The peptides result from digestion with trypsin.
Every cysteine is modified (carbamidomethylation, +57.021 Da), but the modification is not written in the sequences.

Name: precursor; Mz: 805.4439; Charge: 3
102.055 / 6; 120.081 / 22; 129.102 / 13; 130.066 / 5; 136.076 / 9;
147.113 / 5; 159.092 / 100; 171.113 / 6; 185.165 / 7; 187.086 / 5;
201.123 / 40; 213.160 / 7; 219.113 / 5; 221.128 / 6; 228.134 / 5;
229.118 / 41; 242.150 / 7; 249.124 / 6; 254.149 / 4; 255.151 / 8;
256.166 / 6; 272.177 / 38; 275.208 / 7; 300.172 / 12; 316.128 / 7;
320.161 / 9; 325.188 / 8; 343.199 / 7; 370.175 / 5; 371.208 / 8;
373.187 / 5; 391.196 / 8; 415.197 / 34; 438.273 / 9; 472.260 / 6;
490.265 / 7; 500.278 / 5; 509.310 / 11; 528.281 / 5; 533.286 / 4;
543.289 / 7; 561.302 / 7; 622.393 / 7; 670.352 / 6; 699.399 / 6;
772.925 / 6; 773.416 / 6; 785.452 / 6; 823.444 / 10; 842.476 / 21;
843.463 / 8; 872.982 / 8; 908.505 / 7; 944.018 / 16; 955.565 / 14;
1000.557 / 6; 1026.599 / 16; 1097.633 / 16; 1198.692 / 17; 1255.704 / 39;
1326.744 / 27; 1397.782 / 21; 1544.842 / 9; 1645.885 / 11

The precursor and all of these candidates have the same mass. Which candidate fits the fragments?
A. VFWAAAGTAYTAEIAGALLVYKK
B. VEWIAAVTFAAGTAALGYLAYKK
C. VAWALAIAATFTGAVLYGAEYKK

Answer: B

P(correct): 99%
Peak identities:
102.055 immonium E
120.081 immonium F
129.102 y1-18
136.076 immonium Y
147.113 y1
159.092 immonium W
171.113 internal AV
201.123 a2
219.113 internal FA
221.128 internal TF-28
229.118 b2
242.150 internal AAV
249.124 internal TF
256.166 internal IAA
272.177 internal WI-28
275.208 y2
300.172 internal WI
316.128 internal EW
320.161 internal TFA
343.199 internal AAVT
371.208 internal WIA
391.196 internal TFAA
415.197 b3
438.273 y3
509.310 y4
528.281 b4
622.393 y5
670.352 b6
699.399 y14(2+)
772.925 y15(2+)
785.452 y6
823.444 y16(2+)
842.476 y7
872.982 y17(2+)
908.505 y18(2+)
944.018 y19(2+)
955.565 y8
1000.557 y20(2+)
1026.599 y9
1097.633 y10
1198.692 y11
1255.704 y12
1326.744 y13
1397.782 y14
1544.842 y15
1645.885 y16